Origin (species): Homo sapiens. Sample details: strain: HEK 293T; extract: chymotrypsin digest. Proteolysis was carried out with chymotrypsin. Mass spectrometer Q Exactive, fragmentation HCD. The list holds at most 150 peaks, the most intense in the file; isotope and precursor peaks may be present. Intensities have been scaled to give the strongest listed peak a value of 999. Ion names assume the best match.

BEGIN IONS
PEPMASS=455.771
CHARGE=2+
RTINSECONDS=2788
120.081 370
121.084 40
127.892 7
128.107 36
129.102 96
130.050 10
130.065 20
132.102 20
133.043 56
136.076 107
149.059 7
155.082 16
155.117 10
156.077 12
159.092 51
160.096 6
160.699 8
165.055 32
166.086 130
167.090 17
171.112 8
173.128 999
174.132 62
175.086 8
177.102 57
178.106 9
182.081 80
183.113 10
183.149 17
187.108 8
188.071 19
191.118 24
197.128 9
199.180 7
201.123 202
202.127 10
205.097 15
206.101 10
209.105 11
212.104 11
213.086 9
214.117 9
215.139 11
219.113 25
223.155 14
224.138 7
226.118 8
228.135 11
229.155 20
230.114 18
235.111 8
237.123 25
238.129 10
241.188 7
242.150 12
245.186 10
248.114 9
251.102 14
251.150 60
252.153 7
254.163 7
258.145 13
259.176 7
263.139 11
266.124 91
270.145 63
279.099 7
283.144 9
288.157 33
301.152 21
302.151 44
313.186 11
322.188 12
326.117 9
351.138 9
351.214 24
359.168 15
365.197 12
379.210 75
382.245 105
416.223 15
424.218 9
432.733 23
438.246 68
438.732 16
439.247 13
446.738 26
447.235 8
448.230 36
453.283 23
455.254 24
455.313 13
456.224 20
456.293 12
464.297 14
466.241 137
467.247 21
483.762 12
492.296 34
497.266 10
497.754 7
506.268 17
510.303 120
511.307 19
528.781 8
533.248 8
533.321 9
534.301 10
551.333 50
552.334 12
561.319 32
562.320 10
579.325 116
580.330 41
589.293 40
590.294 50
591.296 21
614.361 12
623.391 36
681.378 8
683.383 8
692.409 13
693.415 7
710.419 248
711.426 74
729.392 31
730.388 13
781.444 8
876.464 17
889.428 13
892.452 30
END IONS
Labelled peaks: 132.102 -> y1 +L, 245.186 -> y2 +L, 382.245 -> y3 +H, 453.283 -> y4 +A, 510.303 -> y5 +G, 623.391 -> y6 +I, 710.419 -> y7 +S, 201.123 -> b2 +SI, 288.157 -> b3 +S, 692.409 -> y7-H2O, 183.113 -> b2-H2O, 270.145 -> b3-H2O, 173.128 -> a2, 171.112 -> int IG, 209.105 -> int AH, 223.155 -> int HL-CO, 242.150 -> int IGA, 251.150 -> int HL, 258.145 -> int SIG, 266.124 -> int GAH, 322.188 -> int AHL, 379.210 -> int IGAH, 174.132 -> a2 isotope, 202.127 -> b2 isotope, 252.153 -> int HL isotope, 511.307 -> y5 isotope, 693.415 -> y7-H2O isotope, 711.426 -> y7 isotope
Rank 1: SISIGAHLL, very high, 98%
Formula: C41H71N11O12 | Share of listed intensity explained: 46% | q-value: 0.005 | Species: Homo sapiens